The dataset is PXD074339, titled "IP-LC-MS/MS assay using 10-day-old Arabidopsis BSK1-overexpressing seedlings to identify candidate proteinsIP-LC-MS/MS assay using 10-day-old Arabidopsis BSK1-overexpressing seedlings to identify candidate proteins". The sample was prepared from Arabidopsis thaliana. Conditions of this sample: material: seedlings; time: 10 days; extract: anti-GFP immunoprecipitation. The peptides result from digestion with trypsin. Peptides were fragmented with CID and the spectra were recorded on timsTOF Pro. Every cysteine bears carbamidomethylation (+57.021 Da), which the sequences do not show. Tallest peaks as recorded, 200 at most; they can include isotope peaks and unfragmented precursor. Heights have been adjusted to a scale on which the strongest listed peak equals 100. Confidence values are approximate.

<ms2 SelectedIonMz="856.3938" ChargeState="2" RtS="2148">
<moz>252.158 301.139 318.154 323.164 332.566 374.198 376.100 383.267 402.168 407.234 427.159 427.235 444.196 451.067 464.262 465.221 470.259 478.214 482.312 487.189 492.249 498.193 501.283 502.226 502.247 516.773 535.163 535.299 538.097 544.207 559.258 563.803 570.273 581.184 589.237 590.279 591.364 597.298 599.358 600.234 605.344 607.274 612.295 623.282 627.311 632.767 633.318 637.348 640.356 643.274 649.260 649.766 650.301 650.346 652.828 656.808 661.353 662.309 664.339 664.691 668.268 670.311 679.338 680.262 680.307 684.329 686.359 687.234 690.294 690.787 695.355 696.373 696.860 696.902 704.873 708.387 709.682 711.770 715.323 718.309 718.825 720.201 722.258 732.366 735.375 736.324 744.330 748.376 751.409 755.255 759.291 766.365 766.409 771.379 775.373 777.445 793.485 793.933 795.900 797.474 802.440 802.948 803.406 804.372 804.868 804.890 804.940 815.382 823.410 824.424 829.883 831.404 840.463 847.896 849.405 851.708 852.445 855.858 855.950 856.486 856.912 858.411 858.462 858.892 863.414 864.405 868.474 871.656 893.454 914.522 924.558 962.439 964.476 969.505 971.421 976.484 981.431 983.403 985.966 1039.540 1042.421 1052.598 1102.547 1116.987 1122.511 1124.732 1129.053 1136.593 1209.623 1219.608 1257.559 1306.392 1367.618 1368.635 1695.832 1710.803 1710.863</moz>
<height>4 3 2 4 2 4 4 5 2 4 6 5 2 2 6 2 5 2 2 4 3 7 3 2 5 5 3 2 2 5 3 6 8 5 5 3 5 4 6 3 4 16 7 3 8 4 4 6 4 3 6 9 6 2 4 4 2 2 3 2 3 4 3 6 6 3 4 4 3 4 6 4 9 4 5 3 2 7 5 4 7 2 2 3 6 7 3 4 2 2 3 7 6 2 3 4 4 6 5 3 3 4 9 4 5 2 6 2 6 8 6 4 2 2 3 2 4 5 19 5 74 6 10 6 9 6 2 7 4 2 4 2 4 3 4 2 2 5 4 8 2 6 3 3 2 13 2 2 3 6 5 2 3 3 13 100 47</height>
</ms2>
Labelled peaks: 590.279 is y5 | 732.366 is y7 | 976.484 is y9 | 1367.618 is y12 | 492.249 is b4 | 607.274 is b5 | 736.324 is b6 | 849.405 is b7 | 1122.511 is b10 | 718.825 is b13²⁺ | 715.323 is y7-NH3 | 804.372 is y14-NH3²⁺ | 718.309 is b6-H2O | 831.404 is b7-H2O | 962.439 is b8-H2O | 847.896 is parent-NH3²⁺ | 804.868 is y14-NH3²⁺ 13C
Candidate: SEKFDELMAAANEEK, probability 0.90
Mods: none
Formula: C72H114N18O28S
Precursor mass error: -2.3 ppm
Explained intensity: 8%
Residues whose order the peaks leave open: S1-K3, A11-E13, E14-K15